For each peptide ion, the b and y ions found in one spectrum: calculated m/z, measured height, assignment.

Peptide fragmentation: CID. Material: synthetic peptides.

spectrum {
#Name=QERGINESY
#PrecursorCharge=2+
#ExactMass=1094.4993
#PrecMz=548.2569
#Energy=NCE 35
914.433 = 15 "b8"
838.405 = 7 "y7"
827.401 = 37 "b7"
698.358 = 12 "b6"
682.304 = 7 "y6"
584.315 = 20 "b5"
512.199 = 13 "y4"
457.720 = 100 "b8++"
414.210 = 17 "b3"
398.156 = 7 "y3"
349.683 = 2 "b6++"
269.113 = 35 "y2"
182.081 = 28 "y1"
}

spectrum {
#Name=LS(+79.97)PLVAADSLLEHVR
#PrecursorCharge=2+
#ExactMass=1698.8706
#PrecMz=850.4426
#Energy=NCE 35
1525.766 = 3 "b14"
1426.698 = 3 "b13"
1419.795 = 1 "y13"
1322.743 = 4 "y12"
1209.659 = 10 "y11"
1160.596 = 4 "b11"
1110.590 = 77 "y10"
1047.512 = 2 "b10"
1039.553 = 23 "y9"
968.516 = 16 "y8"
934.428 = 1 "b9"
853.489 = 9 "y7"
793.901 = 21 "y14++"
766.457 = 12 "y6"
763.387 = 5 "b14++"
732.369 = 4 "b7"
713.853 = 12 "b13++"
710.401 = 100 "y13++"
661.875 = 10 "y12++"
653.373 = 23 "y5"
605.333 = 10 "y11++"
590.295 = 7 "b5"
555.799 = 3 "y10++"
540.289 = 24 "y4"
520.280 = 4 "y9++"
491.227 = 5 "b4"
484.762 = 4 "y8++"
427.248 = 3 "y7++"
411.246 = 16 "y3"
378.142 = 1 "b3"
281.090 = 1 "b2"
274.187 = 2 "y2"
}

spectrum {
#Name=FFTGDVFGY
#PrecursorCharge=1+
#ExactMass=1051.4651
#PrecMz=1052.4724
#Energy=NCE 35
905.404 = 2 "y8"
871.398 = 80 "b8"
814.377 = 100 "b7"
758.336 = 51 "y7"
667.309 = 94 "b6"
657.288 = 7 "y6"
600.266 = 4 "y5"
568.240 = 30 "b5"
485.239 = 5 "y4"
453.213 = 2 "b4"
396.192 = 4 "b3"
386.171 = 7 "y3"
}

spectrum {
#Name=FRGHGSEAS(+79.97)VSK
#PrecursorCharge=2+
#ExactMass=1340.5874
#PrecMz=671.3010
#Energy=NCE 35
1195.489 = 14 "b11"
1108.457 = 49 "b10"
1038.425 = 65 "y10"
1009.389 = 17 "b9"
981.404 = 16 "y9"
844.345 = 22 "y8"
842.390 = 15 "b8"
787.323 = 17 "y7"
771.353 = 19 "b7"
642.311 = 28 "b6"
598.248 = 66 "b11++"
571.249 = 17 "y5"
555.279 = 47 "b5"
554.732 = 14 "b10++"
519.716 = 9 "y10++"
505.198 = 8 "b9++"
500.212 = 12 "y4"
498.257 = 64 "b4"
491.206 = 100 "y9++"
422.676 = 6 "y8++"
421.699 = 14 "b8++"
394.165 = 3 "y7++"
386.180 = 5 "b7++"
361.198 = 19 "b3"
333.213 = 29 "y3"
321.659 = 2 "b6++"
304.177 = 64 "b2"
234.145 = 92 "y2"
}

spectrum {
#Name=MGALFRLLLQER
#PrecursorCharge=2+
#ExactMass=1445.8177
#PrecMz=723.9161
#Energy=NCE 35
1272.713 = 100 "b11"
1143.671 = 40 "b10"
1074.642 = 2 "y8"
1015.612 = 70 "b9"
927.573 = 3 "y7"
902.528 = 59 "b8"
789.444 = 18 "b7"
771.472 = 92 "y6"
676.360 = 35 "b6"
658.388 = 61 "y5"
636.860 = 3 "b11++"
629.885 = 11 "y10++"
594.367 = 11 "y9++"
572.339 = 2 "b10++"
545.304 = 55 "y4"
537.825 = 12 "y8++"
520.259 = 5 "b5"
508.310 = 1 "b9++"
464.290 = 4 "y7++"
451.768 = 2 "b8++"
432.220 = 21 "y3"
373.190 = 5 "b4"
304.162 = 8 "y2"
260.106 = 31 "b3"
}

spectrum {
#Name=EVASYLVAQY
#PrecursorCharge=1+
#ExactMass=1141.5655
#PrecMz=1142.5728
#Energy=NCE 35
961.499 = 100 "b9"
914.462 = 6 "y8"
843.425 = 6 "y7"
833.440 = 66 "b8"
762.403 = 70 "b7"
756.393 = 6 "y6"
663.335 = 37 "b6"
593.329 = 9 "y5"
550.251 = 3 "b5"
480.245 = 3 "y4"
381.177 = 1 "y3"
}

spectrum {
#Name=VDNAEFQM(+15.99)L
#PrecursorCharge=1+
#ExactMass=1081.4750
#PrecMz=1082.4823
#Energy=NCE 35
983.414 = 8 "y8"
951.388 = 100 "b8"
868.387 = 27 "y7"
804.352 = 58 "b7"
754.344 = 18 "y6"
683.307 = 17 "y5"
676.294 = 18 "b6"
554.264 = 55 "y4"
529.225 = 9 "b5"
407.196 = 19 "y3"
400.183 = 2 "b4"
}

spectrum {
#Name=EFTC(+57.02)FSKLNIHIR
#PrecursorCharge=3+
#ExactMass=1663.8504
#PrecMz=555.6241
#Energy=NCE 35
765.473 = 9 "y6"
745.877 = 6 "b12++"
694.877 = 100 "y11++"
689.335 = 3 "b11++"
652.389 = 25 "y5"
644.353 = 62 "y10++"
564.338 = 44 "y9++"
538.197 = 53 "b4"
507.242 = 6 "b8++"
490.804 = 44 "y8++"
447.288 = 19 "y7++"
425.262 = 56 "y3"
383.240 = 9 "y6++"
326.698 = 9 "y5++"
288.203 = 12 "y2"
277.118 = 3 "b2"
269.677 = 6 "y4++"
213.135 = 9 "y3++"
175.119 = 6 "y1"
}

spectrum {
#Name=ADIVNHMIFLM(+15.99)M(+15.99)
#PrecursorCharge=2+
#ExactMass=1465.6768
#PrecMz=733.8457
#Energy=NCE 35
1301.638 = 15 "b11"
1167.536 = 2 "y9"
1154.603 = 51 "b10"
1068.468 = 5 "y8"
1041.519 = 44 "b9"
954.425 = 2 "y7"
894.450 = 100 "b8"
817.366 = 2 "y6"
781.366 = 6 "b7"
698.327 = 1 "y11++"
686.325 = 4 "y5"
651.323 = 13 "b11++"
650.326 = 3 "b6"
640.814 = 3 "y10++"
584.272 = 2 "y9++"
577.805 = 2 "b10++"
573.241 = 72 "y4"
426.173 = 21 "y3"
313.089 = 26 "y2"
}